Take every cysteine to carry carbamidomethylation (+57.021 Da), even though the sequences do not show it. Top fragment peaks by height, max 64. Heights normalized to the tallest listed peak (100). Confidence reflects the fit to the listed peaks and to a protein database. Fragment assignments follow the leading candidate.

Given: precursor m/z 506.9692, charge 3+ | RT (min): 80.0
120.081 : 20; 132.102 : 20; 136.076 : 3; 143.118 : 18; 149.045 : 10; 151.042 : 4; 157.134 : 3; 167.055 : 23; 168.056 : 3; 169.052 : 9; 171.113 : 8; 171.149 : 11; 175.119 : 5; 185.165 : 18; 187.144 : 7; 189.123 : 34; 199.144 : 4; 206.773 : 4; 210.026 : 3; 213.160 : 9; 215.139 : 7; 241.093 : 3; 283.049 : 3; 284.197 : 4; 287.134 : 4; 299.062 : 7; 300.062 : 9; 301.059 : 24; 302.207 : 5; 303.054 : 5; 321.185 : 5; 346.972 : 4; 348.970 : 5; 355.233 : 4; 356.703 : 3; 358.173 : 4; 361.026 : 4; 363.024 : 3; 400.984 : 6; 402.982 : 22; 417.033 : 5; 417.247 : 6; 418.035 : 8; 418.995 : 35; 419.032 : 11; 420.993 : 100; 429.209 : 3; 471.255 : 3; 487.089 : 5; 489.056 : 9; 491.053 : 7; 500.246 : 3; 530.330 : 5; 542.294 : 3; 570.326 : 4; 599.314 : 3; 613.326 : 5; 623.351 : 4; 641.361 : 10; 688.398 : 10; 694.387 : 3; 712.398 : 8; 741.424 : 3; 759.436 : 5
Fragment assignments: y1 +R (175.119), y3 +LE (417.247), y4 +L (530.330), y6 +GT (688.398), y7 +A (759.436), b2 +VV (199.144), y2-NH3 (287.134), y7-H2O (741.424), a2 (171.149), imm F (120.081)
Best match: VVTLVTFAGTLLER - 90%
Mods: none | Molecular formula: C70H119N17O20 | Precursor mass error: +2.7 ppm | Bond coverage: 6 of 13 | Protein match: Bcl-2-like protein 10 (BCL2L10, Q9HD36) | Residues: 97-110 | Species: Homo sapiens | Observed mass: 1517.886 Da

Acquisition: The specimen is from Homo sapiens. Sample details: material: oocyte (single cell); time: metaphase II; treatment: in vitro maturation. Cleaved with trypsin. Instrument: Q Exactive HF (fragmentation by HCD).